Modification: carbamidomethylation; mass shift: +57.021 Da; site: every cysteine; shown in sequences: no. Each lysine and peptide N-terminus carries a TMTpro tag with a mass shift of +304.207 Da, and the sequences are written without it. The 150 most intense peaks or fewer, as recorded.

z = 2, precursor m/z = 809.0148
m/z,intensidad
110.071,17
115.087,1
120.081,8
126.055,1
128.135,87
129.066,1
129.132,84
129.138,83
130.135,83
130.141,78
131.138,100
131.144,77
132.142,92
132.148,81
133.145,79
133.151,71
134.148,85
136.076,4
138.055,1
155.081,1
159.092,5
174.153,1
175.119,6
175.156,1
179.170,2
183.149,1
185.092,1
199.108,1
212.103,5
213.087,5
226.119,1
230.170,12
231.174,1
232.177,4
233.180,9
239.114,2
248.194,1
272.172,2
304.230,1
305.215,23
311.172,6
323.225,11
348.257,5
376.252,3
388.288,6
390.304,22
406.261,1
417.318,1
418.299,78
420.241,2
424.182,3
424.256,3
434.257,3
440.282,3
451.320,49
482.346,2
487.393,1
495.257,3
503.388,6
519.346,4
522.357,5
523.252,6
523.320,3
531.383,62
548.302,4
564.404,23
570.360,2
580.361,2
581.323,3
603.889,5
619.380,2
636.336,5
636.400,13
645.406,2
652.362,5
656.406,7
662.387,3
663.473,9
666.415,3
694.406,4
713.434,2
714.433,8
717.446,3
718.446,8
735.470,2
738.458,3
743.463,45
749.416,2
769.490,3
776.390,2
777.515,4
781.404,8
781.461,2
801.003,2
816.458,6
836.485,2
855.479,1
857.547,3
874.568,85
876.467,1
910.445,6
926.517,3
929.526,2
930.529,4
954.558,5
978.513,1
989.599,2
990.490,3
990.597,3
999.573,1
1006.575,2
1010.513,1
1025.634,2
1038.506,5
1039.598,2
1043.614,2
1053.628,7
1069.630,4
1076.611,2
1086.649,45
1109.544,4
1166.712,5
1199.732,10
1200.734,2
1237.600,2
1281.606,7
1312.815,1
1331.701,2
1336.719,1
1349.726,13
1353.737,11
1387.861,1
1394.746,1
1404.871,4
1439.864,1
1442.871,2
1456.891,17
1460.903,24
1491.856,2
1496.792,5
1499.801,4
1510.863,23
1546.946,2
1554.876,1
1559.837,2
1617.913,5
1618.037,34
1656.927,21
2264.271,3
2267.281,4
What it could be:
#1 IIPDPNVIK 0.99
Modified residues: only the fixed ones; Elemental formula: C63[13C]14H131N13[15N]4O19; Theoretical neutral mass: 1616.0158 Da; Mass error: -0.5 ppm; Intensity explained: 76%; Cleavages seen: 8 of 8; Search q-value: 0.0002; Measured neutral mass: 1616.015 Da; Residues the ladder does not order: none
Peak assignments: y1 = 451.320 | y2 = 564.404 | y3 = 663.473 | y4 = 777.515 | y5 = 874.568 | y6 = 989.599 | y7 = 1086.649 | y8 = 1199.732 | b1 = 418.299 | b2 = 531.383 | b4 = 743.463 | b6 = 954.558 | b7 = 1053.628 | b8 = 1166.712 | y5-NH3 = 857.547 | y7-NH3 = 1069.630 | a1 = 390.304 | a2 = 503.388 | a7 = 1025.634 | int PD-CO = 185.092 | int PN = 212.103 | int PD = 213.087 | int PNV = 311.172 | int PDPN = 424.182 | int PNVI = 424.256 | int PDPNV = 523.252 | int PDPNVI = 636.336 | cleaved tag = 305.215 | tag reporter = 128.135 | tag reporter = 129.132 | tag reporter = 129.138 | tag reporter = 130.135 | tag reporter = 130.141 | tag reporter = 131.138 | tag reporter = 131.144 | tag reporter = 132.142 | tag reporter = 132.148 | tag reporter = 133.145 | tag reporter = 133.151 | tag reporter = 134.148 | y8 isotope = 1200.734

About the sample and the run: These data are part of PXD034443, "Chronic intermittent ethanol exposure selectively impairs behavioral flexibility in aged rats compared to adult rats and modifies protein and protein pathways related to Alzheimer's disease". Sample organism: Rattus norvegicus. Experimental condition: material: hippocampus; time: aged (70 weeks old at start); tmt mix: ethanol gavage and water gavage rats; fraction: 12. Proteins were proteolysed with trypsin. Instrument of acquisition: Q Exactive HF.